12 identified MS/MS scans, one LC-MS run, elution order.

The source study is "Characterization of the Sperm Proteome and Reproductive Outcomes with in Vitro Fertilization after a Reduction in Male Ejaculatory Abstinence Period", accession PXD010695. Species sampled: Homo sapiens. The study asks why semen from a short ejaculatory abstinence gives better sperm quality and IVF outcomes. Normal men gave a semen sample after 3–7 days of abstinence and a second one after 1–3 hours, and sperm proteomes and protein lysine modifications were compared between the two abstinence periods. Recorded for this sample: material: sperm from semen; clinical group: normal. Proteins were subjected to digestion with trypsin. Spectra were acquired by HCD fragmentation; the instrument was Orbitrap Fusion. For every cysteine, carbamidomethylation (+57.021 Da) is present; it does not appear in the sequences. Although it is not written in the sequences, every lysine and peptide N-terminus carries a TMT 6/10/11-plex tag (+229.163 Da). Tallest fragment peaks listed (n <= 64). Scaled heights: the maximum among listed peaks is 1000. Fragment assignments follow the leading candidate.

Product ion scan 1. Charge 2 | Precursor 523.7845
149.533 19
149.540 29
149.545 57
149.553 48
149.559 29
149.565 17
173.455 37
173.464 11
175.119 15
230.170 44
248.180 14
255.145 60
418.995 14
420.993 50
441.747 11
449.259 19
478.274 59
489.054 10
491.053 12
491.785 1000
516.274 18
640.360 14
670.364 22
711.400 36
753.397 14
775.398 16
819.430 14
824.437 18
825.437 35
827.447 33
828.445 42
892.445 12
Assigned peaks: 175.12 = y1 +R, 670.36 = y7, 775.40 = b6, 255.15 = y2-NH3, 640.36 = b5-CH4SO, 711.40 = b6-CH4SO, 491.79 = parent-CH4SO²⁺, 230.17 = tag ion
Ranking:
#1 M(ox)AAQGAPR	0.90

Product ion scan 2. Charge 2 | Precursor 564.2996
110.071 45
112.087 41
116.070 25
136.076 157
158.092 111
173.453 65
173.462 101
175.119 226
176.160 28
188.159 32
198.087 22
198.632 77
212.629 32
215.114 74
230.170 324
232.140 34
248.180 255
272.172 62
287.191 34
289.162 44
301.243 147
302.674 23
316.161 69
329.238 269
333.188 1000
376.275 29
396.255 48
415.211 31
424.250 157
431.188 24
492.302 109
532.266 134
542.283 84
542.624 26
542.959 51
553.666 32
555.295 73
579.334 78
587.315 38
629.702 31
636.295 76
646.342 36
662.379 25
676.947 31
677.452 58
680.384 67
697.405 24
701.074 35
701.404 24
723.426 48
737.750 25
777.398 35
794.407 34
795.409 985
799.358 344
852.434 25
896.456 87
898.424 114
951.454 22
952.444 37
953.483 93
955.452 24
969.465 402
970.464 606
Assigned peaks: 175.12 = y1 +R, 232.14 = y2 +G, 333.19 = y3 +T, 636.30 = y6 +STD, 799.36 = y7 +Y, 329.24 = b1 +V, 492.30 = b2 +Y, 579.33 = b3 +S, 680.38 = b4 +T, 795.41 = b5 +D, 896.46 = b6 +T, 953.48 = b7 +G, 158.09 = y1-NH3, 215.11 = y2-NH3, 316.16 = y3-NH3, 431.19 = y4-NH3, 777.40 = b5-H2O, 301.24 = a1, 555.30 = parent-H2O²⁺, 112.09 = R-NH3 immonium, 136.08 = Y immonium, 230.17 = tag ion
Ranking:
#1 VYSTDTGR	0.99

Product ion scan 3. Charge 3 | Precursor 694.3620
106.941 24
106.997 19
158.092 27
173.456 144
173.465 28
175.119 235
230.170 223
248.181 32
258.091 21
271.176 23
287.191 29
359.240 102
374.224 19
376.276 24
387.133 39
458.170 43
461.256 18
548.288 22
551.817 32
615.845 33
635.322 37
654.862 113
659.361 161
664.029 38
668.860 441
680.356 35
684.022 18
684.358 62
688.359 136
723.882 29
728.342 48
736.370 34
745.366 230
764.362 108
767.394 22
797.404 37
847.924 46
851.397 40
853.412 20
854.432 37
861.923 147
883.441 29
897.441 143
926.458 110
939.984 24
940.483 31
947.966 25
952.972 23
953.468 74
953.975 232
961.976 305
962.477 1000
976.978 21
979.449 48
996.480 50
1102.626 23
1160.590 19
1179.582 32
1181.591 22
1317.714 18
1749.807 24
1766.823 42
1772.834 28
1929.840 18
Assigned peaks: 175.12 = y1 +R, 359.24 = y3 +AL, 745.37 = y6 +PCE, 1102.63 = y7 +K, 551.82 = y7²⁺, 615.85 = y8²⁺ +Q, 1317.71 = y9 +S, 659.36 = y9²⁺, 723.88 = y10²⁺ +E, 767.39 = y11²⁺ +S, 854.43 = y13²⁺ +SS, 287.19 = b1 +G, 374.22 = b2 +S, 461.26 = b3 +S, 548.29 = b4 +S, 635.32 = b5 +S, 764.36 = b6 +E, 851.40 = b7 +S, 979.45 = b8 +Q, 668.86 = b9²⁺ +K, 797.40 = b11²⁺ +PC, 861.92 = b12²⁺ +E, 897.44 = b13²⁺ +A, 953.98 = b14²⁺ +L, 158.09 = y1-NH3, 271.18 = y2-NH3, 728.34 = y6-NH3, 853.41 = b12-NH3²⁺, 736.37 = a6, 688.36 = parent-H2O³⁺, 258.09 = int. PC, 387.13 = int. PCE, 458.17 = int. PCEA, 230.17 = tag ion
Ranking:
#1 GSSSSESQKPCEALR	0.99

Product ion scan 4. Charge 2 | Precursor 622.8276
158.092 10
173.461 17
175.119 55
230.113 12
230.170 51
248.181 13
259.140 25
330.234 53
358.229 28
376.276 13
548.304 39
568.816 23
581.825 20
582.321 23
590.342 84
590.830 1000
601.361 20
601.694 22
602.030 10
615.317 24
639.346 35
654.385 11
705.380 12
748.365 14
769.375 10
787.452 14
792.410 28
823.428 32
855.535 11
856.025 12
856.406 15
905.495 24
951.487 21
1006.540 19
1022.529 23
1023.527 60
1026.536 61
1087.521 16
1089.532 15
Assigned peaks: 175.12 = y1 +R, 639.35 = y5, 358.23 = b1 +Q, 769.38 = b4 +M(ox)TY, 856.41 = b5 +S, 158.09 = y1-NH3, 259.14 = y2-NH3, 823.43 = y7-CH4SO, 705.38 = b4-CH4SO, 792.41 = b5-CH4SO, 905.50 = b6-CH4SO, 951.49 = b6-H2O, 1006.54 = b7-CH4SO, 330.23 = a1, 590.83 = parent-CH4SO²⁺, 230.17 = tag ion
Ranking:
#1 QM(ox)TYSLTR	0.90

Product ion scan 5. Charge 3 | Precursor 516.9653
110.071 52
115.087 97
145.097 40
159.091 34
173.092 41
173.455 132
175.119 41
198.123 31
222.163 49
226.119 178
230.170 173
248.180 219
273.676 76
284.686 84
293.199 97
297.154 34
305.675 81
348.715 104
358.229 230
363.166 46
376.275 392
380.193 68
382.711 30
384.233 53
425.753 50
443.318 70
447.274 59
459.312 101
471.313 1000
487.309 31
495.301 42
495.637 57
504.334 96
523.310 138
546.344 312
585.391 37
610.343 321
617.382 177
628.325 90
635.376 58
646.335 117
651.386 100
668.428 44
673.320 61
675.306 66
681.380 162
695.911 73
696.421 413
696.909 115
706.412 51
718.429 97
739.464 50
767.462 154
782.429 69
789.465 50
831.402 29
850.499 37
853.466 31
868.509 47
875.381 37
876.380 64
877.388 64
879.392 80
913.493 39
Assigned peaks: 376.28 = y1 +K, 523.31 = y2 +M(ox), 610.34 = y3 +S, 305.68 = y3²⁺, 681.38 = y4 +A, 782.43 = y5 +T, 853.47 = y6 +A, 358.23 = b1 +Q, 471.31 = b2 +I, 696.42 = b4 +PQ, 767.46 = b5 +A, 868.51 = b6 +T, 459.31 = y2-CH4SO, 546.34 = y3-CH4SO, 273.68 = y3-CH4SO²⁺, 617.38 = y4-CH4SO, 718.43 = y5-CH4SO, 382.71 = y5-H2O²⁺, 789.47 = y6-CH4SO, 850.50 = b6-H2O, 443.32 = a2, 668.43 = a4, 739.46 = a5, 495.64 = parent-CH4SO³⁺, 145.10 = int. AT-CO, 173.09 = int. AT, 198.12 = int. PQ-CO, 226.12 = int. PQ, 297.15 = int. PQA, 230.17 = tag ion
Ranking:
#1 QIPQATASM(ox)K	0.99
Likely co-fragmented peptide: GQGSSPVAMQK [z=3] - 504.33 = y2, 635.38 = y3, 646.34 = b5, 706.41 = y4, 913.49 = b8

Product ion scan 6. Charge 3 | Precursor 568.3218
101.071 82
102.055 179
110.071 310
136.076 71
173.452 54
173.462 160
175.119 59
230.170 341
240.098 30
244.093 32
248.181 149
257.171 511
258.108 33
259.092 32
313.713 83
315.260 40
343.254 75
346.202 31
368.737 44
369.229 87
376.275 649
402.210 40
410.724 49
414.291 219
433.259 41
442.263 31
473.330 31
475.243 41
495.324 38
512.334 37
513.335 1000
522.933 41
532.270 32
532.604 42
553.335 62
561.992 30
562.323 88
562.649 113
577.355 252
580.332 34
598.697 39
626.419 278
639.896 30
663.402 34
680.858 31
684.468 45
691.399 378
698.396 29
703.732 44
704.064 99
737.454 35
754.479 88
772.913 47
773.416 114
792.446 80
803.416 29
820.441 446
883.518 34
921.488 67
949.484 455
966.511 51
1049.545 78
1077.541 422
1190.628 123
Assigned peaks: 376.28 = y1 +K, 513.34 = y2 +H, 257.17 = y2²⁺, 626.42 = y3 +I, 313.71 = y3²⁺, 754.48 = y4 +Q, 883.52 = y5 +E, 442.26 = y5²⁺, 680.86 = y9²⁺, 343.25 = b1 +L, 414.29 = b2 +A, 577.36 = b3 +Y, 691.40 = b4 +N, 820.44 = b5 +E, 949.48 = b6 +E, 1077.54 = b7 +Q, 1190.63 = b8 +I, 495.32 = y2-H2O, 737.45 = y4-NH3, 369.23 = y4-NH3²⁺, 433.26 = y5-H2O²⁺, 803.42 = b5-NH3, 315.26 = a1, 663.40 = a4, 792.45 = a5, 921.49 = a6, 1049.55 = a7, 562.32 = parent-H2O³⁺, 562.65 = parent-NH3³⁺, 240.10 = int. EQ-H2O, 244.09 = int. NE, 258.11 = int. EQ, 259.09 = int. EE, 101.07 = Q immonium, 102.06 = E immonium, 110.07 = H immonium, 136.08 = Y immonium, 230.17 = tag ion
Ranking:
#1 LAYNEEQIHK	0.99

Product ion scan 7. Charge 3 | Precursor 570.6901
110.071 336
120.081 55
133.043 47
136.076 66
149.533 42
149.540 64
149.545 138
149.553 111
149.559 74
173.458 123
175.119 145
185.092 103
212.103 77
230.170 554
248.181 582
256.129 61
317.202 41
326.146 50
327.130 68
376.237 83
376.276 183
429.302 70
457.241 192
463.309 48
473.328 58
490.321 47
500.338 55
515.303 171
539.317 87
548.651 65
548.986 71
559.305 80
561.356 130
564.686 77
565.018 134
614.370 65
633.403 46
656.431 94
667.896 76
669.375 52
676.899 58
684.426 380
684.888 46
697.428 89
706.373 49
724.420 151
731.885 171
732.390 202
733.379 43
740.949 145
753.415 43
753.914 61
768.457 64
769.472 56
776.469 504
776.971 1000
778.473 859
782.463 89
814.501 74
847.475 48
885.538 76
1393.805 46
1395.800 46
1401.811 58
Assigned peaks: 376.28 = y1 +K, 633.40 = y7²⁺, 697.43 = y8²⁺ +Q, 317.20 = b1 +S, 559.31 = b3 +QN, 706.37 = b4 +F, 667.90 = b8²⁺, 564.69 = parent-H2O³⁺, 565.02 = parent-NH3³⁺, 120.08 = F immonium, 230.17 = tag ion
Ranking:
#1 SQNFSALKK	0.90

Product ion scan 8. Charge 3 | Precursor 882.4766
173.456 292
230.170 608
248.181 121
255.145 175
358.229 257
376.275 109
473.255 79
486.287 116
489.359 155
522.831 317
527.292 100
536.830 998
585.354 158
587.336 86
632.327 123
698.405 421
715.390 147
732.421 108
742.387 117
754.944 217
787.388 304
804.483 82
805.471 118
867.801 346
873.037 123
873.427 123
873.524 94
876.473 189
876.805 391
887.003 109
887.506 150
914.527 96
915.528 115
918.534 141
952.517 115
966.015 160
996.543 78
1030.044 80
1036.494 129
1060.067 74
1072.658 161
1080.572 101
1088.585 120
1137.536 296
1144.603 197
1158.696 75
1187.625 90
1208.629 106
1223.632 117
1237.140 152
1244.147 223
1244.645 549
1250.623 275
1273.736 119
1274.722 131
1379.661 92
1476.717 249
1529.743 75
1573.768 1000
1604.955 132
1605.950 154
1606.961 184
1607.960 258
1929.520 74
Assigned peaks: 527.29 = y5, 742.39 = y7 +SQ, 873.43 = y8 +M, 1036.49 = y9 +Y, 1137.54 = y10 +T, 1250.62 = y11 +I, 1379.66 = y12 +E, 1476.72 = y13 +P, 1573.77 = y14 +P, 787.39 = y14²⁺, 966.02 = y15²⁺ +K, 1030.04 = y16²⁺ +Q, 1080.57 = y17²⁺ +T, 1144.60 = y18²⁺ +Q, 358.23 = b1 +Q, 486.29 = b2 +Q, 587.34 = b3 +T, 715.39 = b4 +Q, 1072.66 = b5 +K, 536.83 = b5²⁺, 585.35 = b6²⁺ +P, 698.41 = b8²⁺ +PE, 754.94 = b9²⁺ +I, 805.47 = b10²⁺ +T, 887.00 = b11²⁺ +Y, 952.52 = b12²⁺ +M, 1060.07 = b14²⁺ +SQ, 1088.59 = b15²⁺ +G, 1187.63 = b17²⁺ +PT, 255.15 = y2-NH3, 876.47 = parent-H2O³⁺, 876.81 = parent-NH3³⁺, 230.17 = tag ion, 887.51 = b11²⁺ M+1
Ranking:
#1 QQTQKPPEITYMSQGPTPR	0.99

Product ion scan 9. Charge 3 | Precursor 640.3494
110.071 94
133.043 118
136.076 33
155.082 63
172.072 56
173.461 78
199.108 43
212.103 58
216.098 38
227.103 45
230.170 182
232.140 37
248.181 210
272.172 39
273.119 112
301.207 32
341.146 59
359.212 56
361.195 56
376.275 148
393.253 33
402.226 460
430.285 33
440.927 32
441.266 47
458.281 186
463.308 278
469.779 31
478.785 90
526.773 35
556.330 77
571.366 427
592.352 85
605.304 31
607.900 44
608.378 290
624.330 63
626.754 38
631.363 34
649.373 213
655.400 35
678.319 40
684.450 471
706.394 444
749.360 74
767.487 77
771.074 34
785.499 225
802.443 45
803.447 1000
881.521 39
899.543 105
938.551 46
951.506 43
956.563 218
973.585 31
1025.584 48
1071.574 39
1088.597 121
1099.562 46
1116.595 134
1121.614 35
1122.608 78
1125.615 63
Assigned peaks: 376.28 = y1 +K, 463.31 = y2 +S, 592.35 = y3 +E, 649.37 = y4 +G, 706.39 = y5 +G, 803.45 = y6 +P, 402.23 = y6²⁺, 359.21 = b1 +E, 458.28 = b2 +V, 571.37 = b3 +I, 684.45 = b4 +L, 785.50 = b5 +T, 899.54 = b6 +N, 956.56 = b7 +G, 1116.60 = b8 +C, 631.36 = y4-H2O, 767.49 = b5-H2O, 938.55 = b7-H2O, 1099.56 = b8-NH3, 430.29 = a2, 1088.60 = a8, 155.08 = int. PG, 172.07 = int. NG, 212.10 = int. PGG, 216.10 = int. TN, 273.12 = int. TNG, 341.15 = int. PGGE, 133.04 = C(cam) immonium, 230.17 = tag ion
Ranking:
#1 EVILTNGCPGGESK	0.99

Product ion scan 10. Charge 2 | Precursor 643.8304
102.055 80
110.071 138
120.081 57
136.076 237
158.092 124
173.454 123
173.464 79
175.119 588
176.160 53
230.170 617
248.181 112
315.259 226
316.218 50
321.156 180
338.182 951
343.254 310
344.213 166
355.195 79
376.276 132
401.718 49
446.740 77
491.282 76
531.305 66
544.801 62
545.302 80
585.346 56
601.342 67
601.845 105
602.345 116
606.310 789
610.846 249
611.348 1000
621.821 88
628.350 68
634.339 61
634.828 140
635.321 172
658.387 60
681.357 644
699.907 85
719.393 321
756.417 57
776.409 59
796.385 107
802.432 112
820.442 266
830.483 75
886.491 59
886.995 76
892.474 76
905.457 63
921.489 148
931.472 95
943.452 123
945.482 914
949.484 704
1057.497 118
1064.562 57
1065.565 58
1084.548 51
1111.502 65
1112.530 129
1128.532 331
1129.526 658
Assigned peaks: 175.12 = y1 +R, 338.18 = y2 +Y, 681.36 = y5 +LTE, 796.39 = y6 +D, 943.45 = y7 +F, 344.21 = b1 +N, 491.28 = b2 +F, 606.31 = b3 +D, 719.39 = b4 +L, 820.44 = b5 +T, 949.48 = b6 +E, 158.09 = y1-NH3, 321.16 = y2-NH3, 802.43 = b5-H2O, 931.47 = b6-H2O, 316.22 = a1, 921.49 = a6, 634.83 = parent-H2O²⁺, 635.32 = parent-NH3²⁺, 102.06 = E immonium, 120.08 = F immonium, 136.08 = Y immonium, 230.17 = tag ion
Ranking:
#1 NFDLTEYR	0.99

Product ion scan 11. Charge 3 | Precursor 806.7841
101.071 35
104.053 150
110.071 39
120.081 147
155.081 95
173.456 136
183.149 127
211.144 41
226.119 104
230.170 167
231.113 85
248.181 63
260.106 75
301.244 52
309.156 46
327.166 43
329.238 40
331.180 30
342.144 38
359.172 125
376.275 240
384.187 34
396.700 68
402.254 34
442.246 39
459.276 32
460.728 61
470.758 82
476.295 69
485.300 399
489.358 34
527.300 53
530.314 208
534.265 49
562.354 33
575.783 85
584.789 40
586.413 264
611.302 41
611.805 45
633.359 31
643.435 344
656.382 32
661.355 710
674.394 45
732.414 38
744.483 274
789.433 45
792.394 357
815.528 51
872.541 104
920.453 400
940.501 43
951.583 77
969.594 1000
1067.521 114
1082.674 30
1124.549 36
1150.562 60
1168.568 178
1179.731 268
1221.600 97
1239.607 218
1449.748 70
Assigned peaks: 376.28 = y1 +K, 489.36 = y2 +I, 586.41 = y3 +P, 643.44 = y4 +G, 744.48 = y5 +T, 872.54 = y7 +GA, 969.59 = y8 +P, 485.30 = y8²⁺, 1082.67 = y9 +I, 1179.73 = y10 +P, 402.25 = b2 +TA, 459.28 = b3 +G, 530.31 = b4 +A, 661.36 = b5 +M, 792.39 = b6 +M, 920.45 = b7 +Q, 1067.52 = b8 +F, 1168.57 = b9 +T, 1239.61 = b10 +A, 1449.75 = b12 +PI, 951.58 = y8-H2O, 476.30 = y8-H2O²⁺, 1150.56 = b9-H2O, 1221.60 = b10-H2O, 633.36 = a5, 155.08 = int. PG, 183.15 = int. PI-CO, 211.14 = int. PI, 226.12 = int. PGA, 260.11 = int. MQ, 327.17 = int. PGAT, 384.19 = int. PGATG, 101.07 = Q immonium, 104.05 = M immonium, 120.08 = F immonium, 230.17 = tag ion
Ranking:
#1 TAGAMMQFTAPIPGATGPIK	0.99

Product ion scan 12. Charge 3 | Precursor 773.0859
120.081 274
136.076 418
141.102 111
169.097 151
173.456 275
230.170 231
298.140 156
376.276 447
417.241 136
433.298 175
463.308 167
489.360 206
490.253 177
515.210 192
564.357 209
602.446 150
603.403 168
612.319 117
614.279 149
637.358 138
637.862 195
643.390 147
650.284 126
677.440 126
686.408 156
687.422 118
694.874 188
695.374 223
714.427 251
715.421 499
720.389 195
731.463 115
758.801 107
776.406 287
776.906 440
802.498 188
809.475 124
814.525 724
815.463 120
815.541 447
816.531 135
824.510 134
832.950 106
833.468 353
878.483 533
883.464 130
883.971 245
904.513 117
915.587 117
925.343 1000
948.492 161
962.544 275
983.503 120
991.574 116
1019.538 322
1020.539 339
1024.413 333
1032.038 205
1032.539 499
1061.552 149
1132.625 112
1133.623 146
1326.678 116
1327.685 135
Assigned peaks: 643.39 = y5, 714.43 = y6 +A, 962.54 = y8 +FT, 1326.68 = y12, 720.39 = y13²⁺ +L, 715.42 = b5, 878.48 = b6 +Y, 991.57 = b7 +L, 687.42 = a5, 120.08 = F immonium, 136.08 = Y immonium, 230.17 = tag ion, 1327.69 = y12 M+1
Ranking:
#1 IDSGLYLGSGYFTAIQNLR	0.90